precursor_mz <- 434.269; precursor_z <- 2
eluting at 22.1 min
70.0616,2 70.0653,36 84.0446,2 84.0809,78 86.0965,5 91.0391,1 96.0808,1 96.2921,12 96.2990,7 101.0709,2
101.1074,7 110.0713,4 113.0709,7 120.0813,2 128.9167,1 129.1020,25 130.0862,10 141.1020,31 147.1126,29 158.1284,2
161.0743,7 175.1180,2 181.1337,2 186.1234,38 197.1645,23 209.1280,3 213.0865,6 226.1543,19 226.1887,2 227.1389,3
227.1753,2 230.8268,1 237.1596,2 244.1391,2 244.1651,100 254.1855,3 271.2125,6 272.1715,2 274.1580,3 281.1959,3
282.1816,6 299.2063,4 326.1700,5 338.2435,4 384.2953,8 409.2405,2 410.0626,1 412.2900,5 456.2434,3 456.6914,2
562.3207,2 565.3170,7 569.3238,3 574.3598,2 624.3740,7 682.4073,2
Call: [+57.0215]-KILPDPK [uncertain]; or K[+57.0215]ILPDPK [outside chance]
Localization is not certain.
Protein match: Small ribosomal subunit protein uS7 (rpsG, P66607)
Protein positions: 11-17
Species: Escherichia coli
Measured neutral mass: 866.523 Da
What each peak is, assuming the first: 244.1651 = y2, 84.0809 = K-NH3 immonium, 186.1234 = b1, 70.0653 = P immonium, 147.1126 = y1, 129.1020 = y1-H2O, 226.1543 = y2-H2O, 130.0862 = y1-NH3, 384.2953 = a3, 624.3740 = b5, 101.1074 = K immonium, 282.1816 = b2-NH3, 213.0865 = int(PD), 271.2125 = a2, 326.1700 = int(LPD), 412.2900 = b3, 86.0965 = L/I immonium, 299.2063 = b2, 281.1959 = b2-H2O, 227.1389 = y2-NH3, 456.2434 = y4, 569.3238 = y5, 158.1284 = a1, 682.4073 = y6, 227.1753 = int(IL)

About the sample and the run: The biological material was derived from Escherichia coli. Cleaved with trypsin. The instrument in this experiment was Q Exactive; ions were fragmented by HCD.